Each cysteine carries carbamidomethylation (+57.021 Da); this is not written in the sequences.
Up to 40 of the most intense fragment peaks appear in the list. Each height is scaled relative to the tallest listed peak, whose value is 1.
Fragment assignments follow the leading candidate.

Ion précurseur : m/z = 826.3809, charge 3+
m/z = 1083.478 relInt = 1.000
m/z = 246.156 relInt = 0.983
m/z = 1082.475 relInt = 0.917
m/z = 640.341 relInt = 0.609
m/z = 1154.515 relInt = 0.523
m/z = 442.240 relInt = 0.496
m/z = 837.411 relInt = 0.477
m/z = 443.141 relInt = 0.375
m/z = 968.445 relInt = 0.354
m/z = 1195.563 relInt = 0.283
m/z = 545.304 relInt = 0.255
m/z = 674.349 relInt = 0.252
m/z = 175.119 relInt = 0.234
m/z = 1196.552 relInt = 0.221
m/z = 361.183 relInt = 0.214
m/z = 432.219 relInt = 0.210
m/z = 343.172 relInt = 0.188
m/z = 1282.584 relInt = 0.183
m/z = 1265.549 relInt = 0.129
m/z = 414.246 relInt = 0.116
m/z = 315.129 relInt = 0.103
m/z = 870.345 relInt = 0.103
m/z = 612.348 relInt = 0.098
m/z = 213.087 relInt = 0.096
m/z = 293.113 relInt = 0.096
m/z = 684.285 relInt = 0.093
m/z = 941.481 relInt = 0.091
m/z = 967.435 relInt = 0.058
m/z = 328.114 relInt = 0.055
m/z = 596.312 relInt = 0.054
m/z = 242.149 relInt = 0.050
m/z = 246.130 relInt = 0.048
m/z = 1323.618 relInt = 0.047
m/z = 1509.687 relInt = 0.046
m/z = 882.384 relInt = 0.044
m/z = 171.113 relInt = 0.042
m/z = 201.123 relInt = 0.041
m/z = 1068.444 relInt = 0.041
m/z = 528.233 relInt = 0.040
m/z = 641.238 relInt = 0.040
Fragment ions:
175.119 → y1
246.156 → y2
361.183 → y3
432.219 → y4
545.304 → y5
674.349 → y6
837.411 → y7
968.445 → y8
1083.478 → y9
1154.515 → y10
1282.584 → y11
343.172 → b3
442.240 → b4
640.341 → b6
1082.475 → b10
1195.563 → b11
1323.618 → b12
1509.687 → b14
1265.549 → y11-NH3
414.246 → a4
612.348 → a6
213.087 → int PD
242.149 → int LQ
293.113 → int YE
315.129 → int QAD
328.114 → int PDD
443.141 → int PDDD
641.238 → int PTPDDD
684.285 → int PDDDLQ
Proposed peptides:
1) RGEVPTPDDDLQADMYELADAR 0.99
Modifications: none
Error: +1.3 ppm
Intensity explained: 92%
Order not fixed by the main ion series: R1-E3, P5-T6, P7-D10

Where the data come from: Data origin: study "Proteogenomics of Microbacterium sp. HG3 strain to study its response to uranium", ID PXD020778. Sample: Microbacterium sp. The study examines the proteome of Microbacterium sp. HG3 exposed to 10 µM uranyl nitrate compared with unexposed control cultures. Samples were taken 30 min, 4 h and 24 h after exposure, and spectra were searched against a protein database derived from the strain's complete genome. The sample: strain: HG3. Enzyme used for proteolysis: trypsin. The instrument was Q Exactive HF.